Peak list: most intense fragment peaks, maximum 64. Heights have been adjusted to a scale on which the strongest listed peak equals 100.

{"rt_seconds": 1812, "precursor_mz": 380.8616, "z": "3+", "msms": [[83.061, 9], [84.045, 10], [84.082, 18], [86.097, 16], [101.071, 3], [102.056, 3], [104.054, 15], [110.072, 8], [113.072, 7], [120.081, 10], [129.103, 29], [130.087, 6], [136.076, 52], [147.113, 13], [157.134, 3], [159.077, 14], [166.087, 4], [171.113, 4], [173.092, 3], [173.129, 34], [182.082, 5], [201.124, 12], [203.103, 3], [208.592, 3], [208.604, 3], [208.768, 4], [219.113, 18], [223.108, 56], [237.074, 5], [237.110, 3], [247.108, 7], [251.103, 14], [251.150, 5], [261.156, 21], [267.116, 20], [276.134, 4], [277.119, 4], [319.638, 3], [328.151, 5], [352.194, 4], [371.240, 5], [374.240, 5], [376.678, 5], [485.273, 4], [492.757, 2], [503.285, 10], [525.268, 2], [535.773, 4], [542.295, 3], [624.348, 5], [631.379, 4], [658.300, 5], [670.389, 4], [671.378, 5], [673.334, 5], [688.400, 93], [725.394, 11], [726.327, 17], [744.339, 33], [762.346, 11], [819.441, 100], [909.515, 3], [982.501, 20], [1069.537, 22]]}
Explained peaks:
ion	m/z
y1 +K	147.113
y3 +NL	374.240
y4 +E	503.285
y5 +K	631.379
y6 +G	688.400
y7 +M	819.441
y8 +Y	982.501
y9 +S	1069.537
b2 +AS	159.077
y1-H2O	129.103
y1-NH3	130.087
y4-H2O	485.273
y6-H2O	670.389
y6-NH3	671.378
int SY-CO	223.108
int SY	251.103
immonium E-H2O	84.045
immonium K-NH3	84.082
immonium L/I	86.097
immonium E	102.056
immonium M	104.054
immonium Y	136.076
Possible identities:
1. ASYMGKENLK 99%
PTMs: none
Monoisotopic mass: 1139.5645 Da
Share of listed intensity explained: 61%
Bonds covered: 8 of 9
From protein: Nesprin-2 (SYNE2, Q8WXH0)
Organism: Homo sapiens
Precursor neutral mass: 1139.563 Da

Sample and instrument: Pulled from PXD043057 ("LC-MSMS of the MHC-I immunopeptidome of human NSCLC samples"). Biological source: Homo sapiens. Conditions of this sample: material: lung tumor tissue; clinical group: non-small cell lung carcinoma; extract: MHC class I immunoprecipitation (W6/32), eluted peptides. Keep in mind that nobody digested this sample with a protease before measuring it. The spectra were recorded on orbitrap.